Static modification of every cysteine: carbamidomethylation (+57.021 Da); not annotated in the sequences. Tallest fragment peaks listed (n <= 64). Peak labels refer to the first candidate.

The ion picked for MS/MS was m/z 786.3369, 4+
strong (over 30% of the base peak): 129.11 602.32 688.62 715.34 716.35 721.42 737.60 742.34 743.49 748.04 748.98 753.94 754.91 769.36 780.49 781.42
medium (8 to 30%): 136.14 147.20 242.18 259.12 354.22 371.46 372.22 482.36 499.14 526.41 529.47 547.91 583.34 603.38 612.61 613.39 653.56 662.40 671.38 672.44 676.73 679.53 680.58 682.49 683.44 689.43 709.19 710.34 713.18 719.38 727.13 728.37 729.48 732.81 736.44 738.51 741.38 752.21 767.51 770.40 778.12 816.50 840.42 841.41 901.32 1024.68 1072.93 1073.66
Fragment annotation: -
Candidates, best first: none found
Precursor neutral mass: 3141.318 Da

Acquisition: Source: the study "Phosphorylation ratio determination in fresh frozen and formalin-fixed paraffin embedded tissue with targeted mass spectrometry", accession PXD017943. The analysed material came from Homo sapiens. Conditions of this sample: material: fresh frozen brain tissue; clinical group: normal brain. Instrument of acquisition: Orbitrap Fusion Lumos. Expect fragment mass errors of up to 0.5 m/z.